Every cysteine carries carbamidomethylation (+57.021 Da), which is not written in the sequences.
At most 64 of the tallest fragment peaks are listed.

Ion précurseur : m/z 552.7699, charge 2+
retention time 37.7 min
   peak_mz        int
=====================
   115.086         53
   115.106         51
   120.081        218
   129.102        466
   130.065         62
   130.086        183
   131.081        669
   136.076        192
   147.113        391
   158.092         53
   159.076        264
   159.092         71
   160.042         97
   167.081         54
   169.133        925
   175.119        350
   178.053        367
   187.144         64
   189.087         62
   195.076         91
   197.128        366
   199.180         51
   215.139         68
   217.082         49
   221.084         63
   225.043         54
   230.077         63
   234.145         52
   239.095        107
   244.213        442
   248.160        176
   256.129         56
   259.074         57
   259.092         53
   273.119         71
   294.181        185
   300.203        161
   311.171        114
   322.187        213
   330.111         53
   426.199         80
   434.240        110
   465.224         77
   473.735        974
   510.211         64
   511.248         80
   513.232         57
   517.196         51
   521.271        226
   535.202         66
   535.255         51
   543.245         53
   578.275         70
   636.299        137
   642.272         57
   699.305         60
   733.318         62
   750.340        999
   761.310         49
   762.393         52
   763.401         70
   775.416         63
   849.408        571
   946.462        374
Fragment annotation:
- y1 +K, 147.113
- y2 +T, 248.160
- y3 +W, 434.240
- y4 +S, 521.271
- y5 +D, 636.299
- y6 +N, 750.340
- y7 +V, 849.408
- y8 +P, 946.462
- y8++, 473.735
- b2 +SA, 159.076
- b3 +P, 256.129
- y1-H2O, 129.102
- y1-NH3, 130.086
- y6-NH3, 733.318
- y8-NH3++, 465.224
- a2, 131.081
- int. PV-CO, 169.133
- int. PV, 197.128
- int. ND, 230.077
- int. PVN, 311.171
- int. PVND, 426.199
- int. PVNDS, 513.232
- int. PVNDSW, 699.305
- W immonium, 159.092
ID: SAPVNDSWTK (confident)
Mods: none; Chemical formula: C48H73N13O17; Calculated monoisotopic mass: 1103.5247 Da; Precursor mass error: +0.5 ppm; Share of listed intensity explained: 64%; Bond coverage: 8 of 9; Source protein: Uncharacterized protein (EHI_178470, C4LUR3); Location: 307-316; Species: Entamoeba histolytica

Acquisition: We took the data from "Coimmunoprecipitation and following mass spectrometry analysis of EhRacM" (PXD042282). Organism of origin: Entamoeba histolytica HM-1:IMSS. Conditions of this sample: strain: HM-1:IMSS; material: trophozoites; genotype: empty vector (pEhEx-HA mock); treatment: DSP crosslinking; medium: BIS medium; extract: anti-HA co-immunoprecipitation eluate. Proteins were subjected to digestion with trypsin. The experiment used Orbitrap Fusion Lumos as its mass spectrometer.